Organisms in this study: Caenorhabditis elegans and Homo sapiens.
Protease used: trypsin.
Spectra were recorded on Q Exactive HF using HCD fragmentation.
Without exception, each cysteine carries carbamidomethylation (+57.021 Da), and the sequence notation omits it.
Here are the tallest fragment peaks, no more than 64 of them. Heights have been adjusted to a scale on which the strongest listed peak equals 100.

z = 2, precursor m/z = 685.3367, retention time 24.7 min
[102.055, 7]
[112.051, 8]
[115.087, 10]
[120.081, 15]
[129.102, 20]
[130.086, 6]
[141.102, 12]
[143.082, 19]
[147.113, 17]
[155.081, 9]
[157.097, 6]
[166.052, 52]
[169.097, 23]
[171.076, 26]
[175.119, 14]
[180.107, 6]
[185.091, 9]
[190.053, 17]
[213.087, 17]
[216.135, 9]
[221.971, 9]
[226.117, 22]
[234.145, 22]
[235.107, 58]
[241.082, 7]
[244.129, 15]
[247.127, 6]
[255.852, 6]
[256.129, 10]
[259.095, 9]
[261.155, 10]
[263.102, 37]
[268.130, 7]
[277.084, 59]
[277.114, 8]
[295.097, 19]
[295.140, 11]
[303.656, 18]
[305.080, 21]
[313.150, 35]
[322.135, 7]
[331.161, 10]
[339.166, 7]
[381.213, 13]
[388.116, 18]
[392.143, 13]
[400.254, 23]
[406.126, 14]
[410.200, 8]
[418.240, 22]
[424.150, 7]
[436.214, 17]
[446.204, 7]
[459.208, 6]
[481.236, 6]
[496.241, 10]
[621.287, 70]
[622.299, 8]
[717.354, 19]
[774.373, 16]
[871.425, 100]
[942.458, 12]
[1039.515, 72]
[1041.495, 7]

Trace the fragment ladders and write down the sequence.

The precursor is at m/z 685.3367, its charge is 2+, and its neutral mass is 1368.659 Da.

y-ion series, C-terminus onward, starting at 19.018 (water plus a proton):
y1 175.119: +156.101 = R
y(n) 418.240: +243.121 = a mass that would fit D + K, or R + S
y(n) 717.354: +299.114 = unidentified residues
y(n) 774.373: +57.019 = G
y(n) 871.425: +97.052 = P
y(n) 942.458: +71.033 = A
y(n) 1039.515: +97.057 = P
Remaining mass between the last y ion and MH+: 330.15 = unidentified residues

b ions read from the N-terminal end; the starting point is a proton (1.007):
b2 143.082: +142.075 = perhaps A + A
b3 244.129: +101.047 = T
b4 331.161: +87.032 = S

Partial sequence: (142.075 Da)TSPAPG(299.114 Da)(243.121 Da)R.

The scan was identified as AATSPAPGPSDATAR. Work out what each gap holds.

AA accounts for the 142.075 gap (calc. 142.074).
PSD accounts for the 299.114 gap (calc. 299.112).
ATA accounts for the 243.121 gap (calc. 243.122).
Total: 1368.663 Da calculated, 1368.659 Da from the precursor.

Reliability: confident, 99%
Assigned peaks: a2 = 115.087 | b2 = 143.082 | y1 = 175.119 | a3 = 216.135 | b3-H2O = 226.117 | b3 = 244.129 | int. SPA = 256.129 | b4-H2O = 313.150 | b4 = 331.161 | int. PGPS = 339.166 | b5-H2O = 410.200 | y4 = 418.240 | y9 2+ = 436.214 | b6-H2O = 481.236 | y7 = 717.354 | y8 = 774.373 | y9 = 871.425 | y10 = 942.458 | y11 = 1039.515